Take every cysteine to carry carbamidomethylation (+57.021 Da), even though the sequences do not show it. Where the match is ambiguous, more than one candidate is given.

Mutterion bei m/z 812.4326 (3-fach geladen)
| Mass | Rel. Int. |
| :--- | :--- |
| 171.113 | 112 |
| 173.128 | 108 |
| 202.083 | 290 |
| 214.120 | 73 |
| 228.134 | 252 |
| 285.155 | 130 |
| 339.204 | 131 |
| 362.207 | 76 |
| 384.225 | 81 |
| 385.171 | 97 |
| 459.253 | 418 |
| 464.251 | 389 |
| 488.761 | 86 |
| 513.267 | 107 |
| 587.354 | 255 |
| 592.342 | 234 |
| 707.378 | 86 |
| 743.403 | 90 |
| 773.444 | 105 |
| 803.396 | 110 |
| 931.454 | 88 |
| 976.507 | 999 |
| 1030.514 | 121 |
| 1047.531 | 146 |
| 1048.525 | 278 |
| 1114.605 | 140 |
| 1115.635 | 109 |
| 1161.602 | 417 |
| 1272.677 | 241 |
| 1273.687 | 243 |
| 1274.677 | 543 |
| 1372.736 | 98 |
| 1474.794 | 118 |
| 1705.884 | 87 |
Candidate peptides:
* VGLNLSDYVSIINAPTADKPYGK: fairly high
PTMs: none
Elemental formula: C110H175N27O35
Theoretical neutral mass: 2434.2744 Da
Precursor mass error: +0.6 ppm
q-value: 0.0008
Measured neutral mass: 2434.276 Da
Termini: one end was not made by the enzyme
Order not shown by the fragments: V1-N4, L5-V9, P15-A17, P20-K23
Annotation: 464.251 (y4); 592.342 (y5); 707.378 (y6); 976.507 (y9); 488.761 (y9++); 1047.531 (y10); 1474.794 (y14); 384.225 (b4); 1048.525 (b10); 1161.602 (b11); 1274.677 (b12); 1030.514 (b10-H2O); 171.113 (internal GL); 228.134 (internal LN); 285.155 (internal GLN); 385.171 (internal PTAD); 513.267 (internal PTADK)

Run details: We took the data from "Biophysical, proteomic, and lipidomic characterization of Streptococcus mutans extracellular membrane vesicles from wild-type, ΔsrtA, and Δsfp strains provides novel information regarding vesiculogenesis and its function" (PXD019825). organism=Streptococcus mutans serotype C. Conditions of this sample: material: cytoplasmic membrane; medium: Terleckyj defined medium; genotype: sfp deletion. The proteins were cleaved with trypsin. Analysis was carried out on Q Exactive HF.